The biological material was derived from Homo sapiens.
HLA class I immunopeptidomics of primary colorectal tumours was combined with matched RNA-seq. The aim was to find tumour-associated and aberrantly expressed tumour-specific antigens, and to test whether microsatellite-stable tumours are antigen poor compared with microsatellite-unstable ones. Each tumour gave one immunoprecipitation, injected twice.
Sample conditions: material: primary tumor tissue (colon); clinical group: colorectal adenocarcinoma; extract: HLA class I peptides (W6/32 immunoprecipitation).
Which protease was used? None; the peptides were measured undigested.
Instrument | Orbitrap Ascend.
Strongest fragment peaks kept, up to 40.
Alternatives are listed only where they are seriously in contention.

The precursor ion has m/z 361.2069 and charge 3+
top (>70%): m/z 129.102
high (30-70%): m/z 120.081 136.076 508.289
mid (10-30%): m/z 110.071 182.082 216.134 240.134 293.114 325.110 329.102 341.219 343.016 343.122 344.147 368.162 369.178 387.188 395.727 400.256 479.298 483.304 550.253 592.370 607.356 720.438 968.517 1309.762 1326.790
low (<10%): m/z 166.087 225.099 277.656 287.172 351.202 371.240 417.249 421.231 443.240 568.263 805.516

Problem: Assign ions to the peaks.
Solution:
| m/z | ion |
|---|---|
| 120.081 | immonium F |
| 136.076 | immonium Y |
| 166.087 | y1 |
| 351.202 | y3 |
| 395.727 | y7^2 |
| 479.298 | y4 |

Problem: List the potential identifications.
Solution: YKPDVKGKF (confidence 0.99)

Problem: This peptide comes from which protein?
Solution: Protein Abitram (ABITRAM, Q9NX38), residues 24 to 32.

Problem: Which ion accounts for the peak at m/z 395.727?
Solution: mz=395.727; ion=y7^2; description=the last 7 residues (PDVKGKF), charge 2+

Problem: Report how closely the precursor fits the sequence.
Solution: Expected m/z 361.2062; deviation +1.9 ppm.